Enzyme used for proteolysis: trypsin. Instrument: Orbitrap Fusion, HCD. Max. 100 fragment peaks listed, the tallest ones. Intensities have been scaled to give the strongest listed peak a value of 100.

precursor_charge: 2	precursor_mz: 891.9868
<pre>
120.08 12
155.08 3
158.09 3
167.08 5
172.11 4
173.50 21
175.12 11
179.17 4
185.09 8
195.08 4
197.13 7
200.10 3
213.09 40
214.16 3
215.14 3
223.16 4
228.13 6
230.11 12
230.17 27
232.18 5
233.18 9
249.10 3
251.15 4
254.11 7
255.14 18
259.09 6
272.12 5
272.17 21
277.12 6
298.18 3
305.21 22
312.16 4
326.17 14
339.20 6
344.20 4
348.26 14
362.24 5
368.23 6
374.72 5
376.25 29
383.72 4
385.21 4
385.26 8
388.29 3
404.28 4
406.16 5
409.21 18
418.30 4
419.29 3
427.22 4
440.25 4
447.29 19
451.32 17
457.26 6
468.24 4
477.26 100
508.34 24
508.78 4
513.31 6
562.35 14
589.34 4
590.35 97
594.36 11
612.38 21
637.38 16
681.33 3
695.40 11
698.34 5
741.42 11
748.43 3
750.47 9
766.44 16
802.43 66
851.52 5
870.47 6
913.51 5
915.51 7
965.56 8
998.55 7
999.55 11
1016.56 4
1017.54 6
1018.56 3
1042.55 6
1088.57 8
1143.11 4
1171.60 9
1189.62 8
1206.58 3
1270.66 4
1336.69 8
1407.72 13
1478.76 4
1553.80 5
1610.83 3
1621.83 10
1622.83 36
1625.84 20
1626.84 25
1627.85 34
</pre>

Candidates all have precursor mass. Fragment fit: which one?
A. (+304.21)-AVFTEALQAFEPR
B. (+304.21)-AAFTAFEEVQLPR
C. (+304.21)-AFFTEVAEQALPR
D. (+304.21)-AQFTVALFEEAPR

B. Matched b and y fragment ions: 4 for A, 21 for B, 6 for C and 4 for D.

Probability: 99%
Assignments: 120.08 [imm F], 158.09 [y1-NH3], 175.12 [y1], 255.14 [y2-NH3], 272.17 [y2], 305.21 [tag ion], 339.20 [internal-QLP], 348.26 [a1], 368.23 [y3-NH3], 376.25 [b1], 385.26 [y3], 406.16 [internal-FEE], 419.29 [a2], 447.29 [b2], 513.31 [y4], 594.36 [b3], 612.38 [y5], 695.40 [b4], 741.42 [y6], 748.43 [b5-H2O], 766.44 [b5], 870.47 [y7], 913.51 [b6], 1017.54 [y8], 1042.55 [b7], 1088.57 [y9], 1171.60 [b8], 1189.62 [y10], 1270.66 [b9], 1336.69 [y11], 1407.72 [y12]